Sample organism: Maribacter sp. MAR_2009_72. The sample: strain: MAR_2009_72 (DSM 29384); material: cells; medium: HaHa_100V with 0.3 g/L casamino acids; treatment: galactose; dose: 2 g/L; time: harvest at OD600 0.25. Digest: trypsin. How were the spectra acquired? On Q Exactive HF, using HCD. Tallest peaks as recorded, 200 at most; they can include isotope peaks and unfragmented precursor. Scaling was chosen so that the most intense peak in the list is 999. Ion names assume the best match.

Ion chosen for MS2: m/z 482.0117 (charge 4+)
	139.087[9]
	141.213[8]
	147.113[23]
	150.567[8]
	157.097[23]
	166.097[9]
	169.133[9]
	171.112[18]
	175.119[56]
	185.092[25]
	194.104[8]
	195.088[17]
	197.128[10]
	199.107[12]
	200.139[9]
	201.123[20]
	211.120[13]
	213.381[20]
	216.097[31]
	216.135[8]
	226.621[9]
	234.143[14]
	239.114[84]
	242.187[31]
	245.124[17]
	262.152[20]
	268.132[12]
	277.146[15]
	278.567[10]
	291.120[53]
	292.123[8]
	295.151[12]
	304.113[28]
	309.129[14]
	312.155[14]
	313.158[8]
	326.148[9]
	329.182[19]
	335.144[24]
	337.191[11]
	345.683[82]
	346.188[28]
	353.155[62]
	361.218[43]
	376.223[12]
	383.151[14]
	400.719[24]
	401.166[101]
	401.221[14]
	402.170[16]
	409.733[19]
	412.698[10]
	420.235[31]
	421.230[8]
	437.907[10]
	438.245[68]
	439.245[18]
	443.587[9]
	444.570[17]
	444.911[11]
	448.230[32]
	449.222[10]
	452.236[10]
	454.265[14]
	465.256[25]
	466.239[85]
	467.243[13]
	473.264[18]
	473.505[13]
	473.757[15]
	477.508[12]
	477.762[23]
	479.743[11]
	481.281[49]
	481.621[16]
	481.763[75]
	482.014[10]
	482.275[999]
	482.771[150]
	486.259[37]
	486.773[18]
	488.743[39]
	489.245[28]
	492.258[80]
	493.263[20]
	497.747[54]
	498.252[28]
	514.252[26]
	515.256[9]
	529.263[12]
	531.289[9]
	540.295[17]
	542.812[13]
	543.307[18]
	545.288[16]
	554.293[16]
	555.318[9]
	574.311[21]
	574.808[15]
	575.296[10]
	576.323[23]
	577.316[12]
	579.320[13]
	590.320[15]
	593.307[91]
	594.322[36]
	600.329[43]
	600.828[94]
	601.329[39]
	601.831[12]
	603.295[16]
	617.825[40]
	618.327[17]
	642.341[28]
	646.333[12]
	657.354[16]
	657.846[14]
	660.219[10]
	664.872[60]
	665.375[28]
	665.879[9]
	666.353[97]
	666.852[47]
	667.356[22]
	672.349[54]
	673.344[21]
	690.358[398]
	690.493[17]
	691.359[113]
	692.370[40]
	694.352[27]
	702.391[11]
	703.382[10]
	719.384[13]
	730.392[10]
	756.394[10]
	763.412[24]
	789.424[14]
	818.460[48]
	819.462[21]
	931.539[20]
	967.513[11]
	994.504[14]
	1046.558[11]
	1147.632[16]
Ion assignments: y1 = 175.12 | y2 = 262.15 | y3 = 361.22 | y4 = 492.26 | y5 = 593.31 | y6 = 690.36 | y6^2+ = 345.68 | y7 = 818.46 | y7^2+ = 409.73 | y8 = 931.54 | y9 = 1046.56 | y10^2+ = 574.31 | y11^2+ = 617.83 | y12^2+ = 666.35 | y12^3+ = 444.57 | y13^2+ = 730.39 | b2 = 239.11 | b3 = 353.16 | b4 = 466.24 | b9 = 994.50 | b9^2+ = 497.75 | b10^2+ = 554.29 | b12^3+ = 444.91 | y2-17 = 245.12 | y5-18 = 575.30 | y6-18 = 672.35 | y7-18^2+ = 400.72 | y12-18^2+ = 657.35 | y12-17^2+ = 657.85 | b3-18 = 335.14 | b4-18 = 448.23 | b5-18 = 576.32 | b5-17 = 577.32 | b6-18^2+ = 337.19 | b9-18^2+ = 488.74 | b10-18^2+ = 545.29 | a2 = 211.12 | a4 = 438.25 | precursor-18^4+ = 477.51 | precursor-17^4+ = 477.76 | precursor^4+ = 482.01 | internal-PS-28 = 157.10 | internal-PT-28 = 171.11 | internal-PS = 185.09 | internal-PT = 199.11 | internal-TN = 216.10 | internal-IK = 242.19 | internal-STD = 304.11 | internal-TNI = 329.18 | internal-PSTD = 401.17 | internal-DIKP = 454.27 | internal-PSTDI = 514.25 | internal-PSTDIK = 642.34 | y6^2+ isotope = 346.19 | y7-18^2+ isotope = 401.22 | internal-PSTD isotope = 402.17 | a4 isotope = 439.25 | b4 isotope = 467.24 | b9-18^2+ isotope = 489.25 | y4 isotope = 493.26 | b9^2+ isotope = 498.25 | internal-PSTDI isotope = 515.26 | y10^2+ isotope = 574.81 | y11^2+ isotope = 618.33 | y12^2+ isotope = 666.85 | y12^2+ 2nd isotope = 667.36 | y6 isotope = 691.36 | y7 isotope = 819.46
Sequences that fit:
1) HTNIKPSTDIKPTMVSR (0.99)
Modifications: none
Molecular formula: C82H141N25O26S
Intensity explained: 50%
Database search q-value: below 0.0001
Order not shown by the fragments: H1-T2